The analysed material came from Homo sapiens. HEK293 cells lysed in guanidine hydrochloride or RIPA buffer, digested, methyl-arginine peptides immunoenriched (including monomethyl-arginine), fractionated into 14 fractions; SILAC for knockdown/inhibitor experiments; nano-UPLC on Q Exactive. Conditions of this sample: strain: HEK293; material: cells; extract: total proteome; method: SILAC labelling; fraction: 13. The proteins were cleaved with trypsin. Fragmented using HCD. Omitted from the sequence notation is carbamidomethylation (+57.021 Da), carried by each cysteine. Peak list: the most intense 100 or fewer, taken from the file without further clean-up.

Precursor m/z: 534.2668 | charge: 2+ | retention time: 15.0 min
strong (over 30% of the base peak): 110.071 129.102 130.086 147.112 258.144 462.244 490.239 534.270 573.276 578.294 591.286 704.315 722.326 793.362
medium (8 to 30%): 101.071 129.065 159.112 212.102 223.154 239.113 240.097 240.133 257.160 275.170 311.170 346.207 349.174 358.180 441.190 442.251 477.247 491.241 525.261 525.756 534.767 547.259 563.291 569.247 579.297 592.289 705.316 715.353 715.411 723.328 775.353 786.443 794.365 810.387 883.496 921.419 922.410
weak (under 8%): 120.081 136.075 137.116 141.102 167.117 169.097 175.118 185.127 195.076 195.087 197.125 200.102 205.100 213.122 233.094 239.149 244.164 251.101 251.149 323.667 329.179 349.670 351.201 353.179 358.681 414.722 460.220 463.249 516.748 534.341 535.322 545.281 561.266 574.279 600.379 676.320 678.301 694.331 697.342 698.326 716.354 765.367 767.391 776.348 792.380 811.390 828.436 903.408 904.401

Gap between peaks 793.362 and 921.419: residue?
The two peaks differ by 128.057; this matches glutamine (Q), residue mass 128.059.

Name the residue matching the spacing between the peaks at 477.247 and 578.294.
It works out to 101.047, which fits threonine (T) (residue mass 101.048).

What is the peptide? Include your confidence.
(-17.03)-QQLHTMAQK
Conf.: very strong, 99%

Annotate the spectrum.
y1-H2O 129.102 | immonium H 110.071 | b5 591.286 | b7 793.362 | b6 722.326 | y1 147.112 | y5 578.294 | b4 490.239 | y1-NH3 130.086 | prec++ 534.270 | a4 462.244 | b6-H2O 704.315 | y2-NH3 258.144 | b5-H2O 573.276 | y6 715.353 | b2 240.097 | y6++ 358.180 | y3 346.207 | y4 477.247 | immonium Q 101.071 | b7 isotope 794.365 | y2-H2O 257.160 | prec++ isotope 534.767 | b5 isotope 592.289 | b7-H2O 775.353 | b8 921.419 | prec-NH3++ 525.756 | y6-H2O++ 349.174 | prec-H2O++ 525.261 | b6 isotope 723.328 | internal HTMA 441.190 | a2 212.102 | b6-H2O isotope 705.316 | internal HT 239.113 | y2 275.170 | y5 isotope 579.297 | a5 563.291 | b4 isotope 491.241 | internal LH-CO 223.154 | y6-H2O 697.342 | a6 694.331 | y6++ isotope 358.681 | y5-NH3 561.266 | internal LH 251.149 | internal AQ 200.102 | y7 828.436 | a4 isotope 463.249 | internal TM 233.094 | b5-H2O isotope 574.279 | y6 isotope 716.354 | b8-H2O 903.408 | y7++ 414.722 | a7 765.367 | y6-NH3 698.326 | y6-NH3++ 349.670 | internal TM-CO 205.100 | b8-NH3 904.401 | y4-NH3 460.220 | b3 353.179 | y3-NH3 329.179

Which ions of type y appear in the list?
y1, y2, y3, y4, y5, y6 and y7.

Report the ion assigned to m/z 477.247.
Ion y4 is the peak at m/z 477.247: the last 4 residues (MAQK), charge 1+.

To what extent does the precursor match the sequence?
Against the calculated m/z of 534.2688, the error is -3.7 ppm.

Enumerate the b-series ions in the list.
b2, b3, b4, b5, b6, b7 and b8.